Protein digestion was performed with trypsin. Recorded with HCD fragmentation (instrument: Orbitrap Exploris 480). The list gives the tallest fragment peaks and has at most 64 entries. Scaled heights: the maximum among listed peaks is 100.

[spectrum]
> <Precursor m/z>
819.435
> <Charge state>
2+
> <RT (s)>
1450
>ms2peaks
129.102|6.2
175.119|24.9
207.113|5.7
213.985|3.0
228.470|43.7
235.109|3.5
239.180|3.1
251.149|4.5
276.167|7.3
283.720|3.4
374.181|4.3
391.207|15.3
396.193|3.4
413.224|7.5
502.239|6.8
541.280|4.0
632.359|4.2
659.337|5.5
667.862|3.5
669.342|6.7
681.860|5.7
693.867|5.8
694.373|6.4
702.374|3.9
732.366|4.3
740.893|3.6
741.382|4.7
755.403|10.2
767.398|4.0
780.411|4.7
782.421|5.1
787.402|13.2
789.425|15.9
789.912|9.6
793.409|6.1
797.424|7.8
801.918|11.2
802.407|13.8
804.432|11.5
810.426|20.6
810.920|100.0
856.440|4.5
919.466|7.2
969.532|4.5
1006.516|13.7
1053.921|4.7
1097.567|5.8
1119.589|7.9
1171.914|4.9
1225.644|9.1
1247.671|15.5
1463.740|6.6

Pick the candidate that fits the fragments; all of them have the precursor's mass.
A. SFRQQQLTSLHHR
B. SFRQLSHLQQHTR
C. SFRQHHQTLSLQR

Result: B, SFRQLSHLQQHTR. How many b and y ions does each candidate match? 8 for A, 20 for B and 8 for C.

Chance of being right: 0.99
Peak assignments:
| m/z | ion |
|---|---|
| 175.119 | y_1 |
| 276.167 | y_2 |
| 413.224 | y_3 |
| 541.280 | y_4 |
| 669.342 | y_5 |
| 782.421 | y_6 |
| 1006.516 | y_8 |
| 1119.589 | y_9 |
| 1247.671 | y_10 |
| 702.374 | y_11²⁺ |
| 235.109 | b_2 |
| 391.207 | b_3 |
| 632.359 | b_5 |
| 856.440 | b_7 |
| 969.532 | b_8 |
| 1097.567 | b_9 |
| 1225.644 | b_10 |
| 681.860 | b_11²⁺ |
| 1463.740 | b_12 |
| 732.366 | b_12²⁺ |
| 396.193 | y_3-NH3 |
| 693.867 | y_11-NH3²⁺ |
| 767.398 | y_12-NH3²⁺ |
| 374.181 | b_3-NH3 |
| 502.239 | b_4-NH3 |
| 207.113 | a_2 |
| 810.426 | precursor-H2O²⁺ |
| 810.920 | precursor-NH3²⁺ |
| 251.149 | int HL |
| 694.373 | y_11-NH3²⁺ M+1 |